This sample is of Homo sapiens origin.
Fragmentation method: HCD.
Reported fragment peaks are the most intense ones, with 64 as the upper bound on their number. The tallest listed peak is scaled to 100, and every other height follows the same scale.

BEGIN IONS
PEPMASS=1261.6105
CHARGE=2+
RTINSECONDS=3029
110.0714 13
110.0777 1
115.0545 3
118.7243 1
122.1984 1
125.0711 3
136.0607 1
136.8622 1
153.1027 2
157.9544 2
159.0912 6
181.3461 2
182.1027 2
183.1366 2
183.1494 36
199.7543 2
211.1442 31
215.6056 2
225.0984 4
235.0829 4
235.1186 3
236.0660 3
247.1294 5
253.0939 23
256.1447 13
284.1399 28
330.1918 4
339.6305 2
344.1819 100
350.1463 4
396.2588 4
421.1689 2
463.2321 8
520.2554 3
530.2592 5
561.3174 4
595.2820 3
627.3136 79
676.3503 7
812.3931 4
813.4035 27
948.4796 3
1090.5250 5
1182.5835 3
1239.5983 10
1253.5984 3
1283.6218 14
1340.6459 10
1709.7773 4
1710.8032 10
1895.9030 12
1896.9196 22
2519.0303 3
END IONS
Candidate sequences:
#1 DHPLGGVHPMELGPTATGQPWPLD (confidence 99%)
Mods: none; Formula: C113H168N30O34S; Calculated monoisotopic mass: 2521.2060 Da; Error: +0.2 ppm; Cleavages seen: 13 of 23; From protein: Disintegrin and metalloproteinase domain-containing protein 33 (ADAM33, Q9BZ11); Observed mass: 2521.206 Da
Fragment ions: y(2) (247.1294), y(3) (344.1819), y(4) (530.2592), y(5) (627.3136), y(7) (812.3931), y(11) (1182.5835), y(12) (1239.5983), b(2) (253.0939), b(3) (350.1463), b(4) (463.2321), b(5) (520.2554), b(7) (676.3503), b(8) (813.4035), b(12) (1283.6218), b(13) (1340.6459), b(17) (1710.8032), b(19) (1895.9030), b(2)-H2O (235.0829), a(2) (225.0984), internal PL-CO (183.1494), internal PL (211.1442), internal HP (235.1186), internal PW-CO (256.1447), internal PW (284.1399), internal PLGGVH (561.3174), immonium H (110.0714), immonium W (159.0912), b(19) M+1 (1896.9196)